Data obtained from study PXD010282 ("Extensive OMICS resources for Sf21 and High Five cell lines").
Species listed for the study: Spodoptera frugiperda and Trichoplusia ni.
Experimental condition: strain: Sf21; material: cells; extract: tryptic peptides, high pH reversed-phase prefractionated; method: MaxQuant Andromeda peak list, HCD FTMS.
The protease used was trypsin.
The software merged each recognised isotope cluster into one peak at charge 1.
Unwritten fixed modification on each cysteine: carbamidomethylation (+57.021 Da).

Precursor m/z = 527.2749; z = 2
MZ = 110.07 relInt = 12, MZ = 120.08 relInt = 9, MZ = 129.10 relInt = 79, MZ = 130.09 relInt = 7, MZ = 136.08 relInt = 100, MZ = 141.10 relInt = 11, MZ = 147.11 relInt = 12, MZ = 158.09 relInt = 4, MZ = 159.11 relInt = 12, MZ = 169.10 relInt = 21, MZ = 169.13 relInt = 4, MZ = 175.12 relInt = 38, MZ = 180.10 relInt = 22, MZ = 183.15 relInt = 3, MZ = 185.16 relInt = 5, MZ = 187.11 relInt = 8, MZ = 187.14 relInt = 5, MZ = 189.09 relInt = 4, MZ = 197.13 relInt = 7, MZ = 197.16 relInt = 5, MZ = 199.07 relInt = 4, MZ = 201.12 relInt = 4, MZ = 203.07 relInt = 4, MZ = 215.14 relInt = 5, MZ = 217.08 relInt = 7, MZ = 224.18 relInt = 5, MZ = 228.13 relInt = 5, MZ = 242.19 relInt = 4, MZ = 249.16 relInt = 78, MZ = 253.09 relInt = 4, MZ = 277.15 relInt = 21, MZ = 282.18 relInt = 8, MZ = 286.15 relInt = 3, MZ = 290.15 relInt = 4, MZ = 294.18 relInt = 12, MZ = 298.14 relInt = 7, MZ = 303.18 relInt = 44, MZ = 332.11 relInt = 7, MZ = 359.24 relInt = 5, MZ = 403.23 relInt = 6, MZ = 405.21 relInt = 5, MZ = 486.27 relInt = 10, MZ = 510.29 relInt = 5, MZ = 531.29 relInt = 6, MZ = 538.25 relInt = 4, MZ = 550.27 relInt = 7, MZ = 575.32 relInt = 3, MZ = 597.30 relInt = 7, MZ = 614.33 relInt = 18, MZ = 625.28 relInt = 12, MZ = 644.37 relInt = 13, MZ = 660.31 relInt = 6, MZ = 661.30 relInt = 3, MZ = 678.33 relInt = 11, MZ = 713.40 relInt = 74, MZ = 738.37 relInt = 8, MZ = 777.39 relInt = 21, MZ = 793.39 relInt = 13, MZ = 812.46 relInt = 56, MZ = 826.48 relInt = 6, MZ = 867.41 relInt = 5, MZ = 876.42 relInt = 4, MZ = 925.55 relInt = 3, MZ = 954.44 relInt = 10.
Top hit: YIVQM[Oxidation]LDR
Estimated confidence: 99%
Runners-up: none found
PTMs: oxidation on M5; Theoretical neutral mass: 1052.5325 Da; Intensity explained: 45%; Cleavages seen: 6 of 7; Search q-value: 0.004; Measured neutral mass: 1052.535 Da
Annotated peaks:
136.08 → Imm-Y
249.16 → a2
713.40 → y6-CH4SO
175.12 → y1
777.39 → y6
277.15 → b2
614.33 → y5-CH4SO
678.33 → y5
486.27 → b4-H2O
550.27 → y4
826.48 → y7-CH4SO
660.31 → y5-H2O
403.23 → y3
158.09 → y1-NH3
290.15 → y2
661.30 → y5-NH3